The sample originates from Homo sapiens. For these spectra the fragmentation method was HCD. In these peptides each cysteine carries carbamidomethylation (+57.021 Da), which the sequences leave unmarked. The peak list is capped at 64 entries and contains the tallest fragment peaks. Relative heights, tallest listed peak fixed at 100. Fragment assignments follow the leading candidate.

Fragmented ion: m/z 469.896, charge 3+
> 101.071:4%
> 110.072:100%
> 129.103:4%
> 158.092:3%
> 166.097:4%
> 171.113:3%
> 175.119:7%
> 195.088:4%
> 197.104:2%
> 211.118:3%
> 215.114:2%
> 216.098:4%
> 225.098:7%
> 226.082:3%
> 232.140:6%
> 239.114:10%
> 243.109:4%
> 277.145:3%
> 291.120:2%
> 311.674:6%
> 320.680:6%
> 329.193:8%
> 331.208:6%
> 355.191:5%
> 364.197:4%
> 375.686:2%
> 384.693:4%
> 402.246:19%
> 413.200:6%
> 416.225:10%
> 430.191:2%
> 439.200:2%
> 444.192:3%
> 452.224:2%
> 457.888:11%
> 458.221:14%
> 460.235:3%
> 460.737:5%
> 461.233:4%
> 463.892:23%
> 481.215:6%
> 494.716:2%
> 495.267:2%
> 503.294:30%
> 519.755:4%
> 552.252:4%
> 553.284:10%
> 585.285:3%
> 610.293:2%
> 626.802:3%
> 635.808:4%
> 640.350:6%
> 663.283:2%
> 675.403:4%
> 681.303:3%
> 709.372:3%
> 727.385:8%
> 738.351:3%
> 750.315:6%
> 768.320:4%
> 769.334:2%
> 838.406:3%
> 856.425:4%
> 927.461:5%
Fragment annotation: 175.119 -> y1; 232.140 -> y2; 331.208 -> y3; 402.246 -> y4; 503.294 -> y5; 640.350 -> y6; 320.680 -> y6^2; 727.385 -> y7; 364.197 -> y7^2; 856.425 -> y8; 927.461 -> y9; 585.285 -> y11^2; 635.808 -> y12^2; 239.114 -> b2; 481.215 -> b4; 552.252 -> b5; 681.303 -> b6; 768.320 -> b7; 158.092 -> y1-17; 215.114 -> y2-17; 311.674 -> y6-18^2; 709.372 -> y7-18; 355.191 -> y7-18^2; 838.406 -> y8-18; 519.755 -> y10-17^2; 626.802 -> y12-18^2; 663.283 -> b6-18; 750.315 -> b7-18; 444.192 -> b8-18^2; 494.716 -> b9-18^2; 211.118 -> a2; 463.892 -> precursor-18^3; 171.113 -> int AV; 197.104 -> int SH-28; 216.098 -> int TN; 225.098 -> int SH; 243.109 -> int NQ; 101.071 -> Imm-Q; 110.072 -> Imm-H
Putative peptide: HTNQAESHTAVGR (99%)
Chemical formula: C56H90N22O21 | Backbone bonds with an ion: 11 of 12 | Species: Homo sapiens | Order not shown by the fragments: N3-Q4